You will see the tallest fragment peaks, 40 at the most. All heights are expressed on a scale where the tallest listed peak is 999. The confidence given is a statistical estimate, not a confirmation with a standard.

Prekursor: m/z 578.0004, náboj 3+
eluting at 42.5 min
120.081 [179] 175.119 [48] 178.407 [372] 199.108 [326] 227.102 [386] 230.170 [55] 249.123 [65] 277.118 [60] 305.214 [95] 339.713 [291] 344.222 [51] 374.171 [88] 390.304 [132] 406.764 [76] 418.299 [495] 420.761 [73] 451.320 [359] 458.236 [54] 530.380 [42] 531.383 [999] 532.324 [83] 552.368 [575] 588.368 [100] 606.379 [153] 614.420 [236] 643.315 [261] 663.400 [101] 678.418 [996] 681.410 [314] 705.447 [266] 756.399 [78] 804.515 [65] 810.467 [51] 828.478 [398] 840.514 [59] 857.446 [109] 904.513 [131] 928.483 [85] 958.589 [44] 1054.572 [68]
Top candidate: [TMTpro]-VTTVVATLGQGPER [0.99]
PTMs: a TMTpro tag on the N-terminus
Elemental formula: C69[13C]7H131N19[15N]2O24
Share of listed intensity explained: 16%
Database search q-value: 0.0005
Fragment matches: y1+ 175.119; y4+ 458.236; y6+ 643.315; y7+ 756.399; y8+ 857.446; y9+ 928.483; b3+ 606.379; b4+ 705.447; b5+ 804.515; b3-H2O+ 588.368; b7-H2O+ 958.589; tag ion 305.214

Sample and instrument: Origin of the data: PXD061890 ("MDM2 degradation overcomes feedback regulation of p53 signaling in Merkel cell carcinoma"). This one is from Homo sapiens. The proteins underwent trypsin digestion. MS/MS on Orbitrap Fusion Lumos, fragmentation by HCD.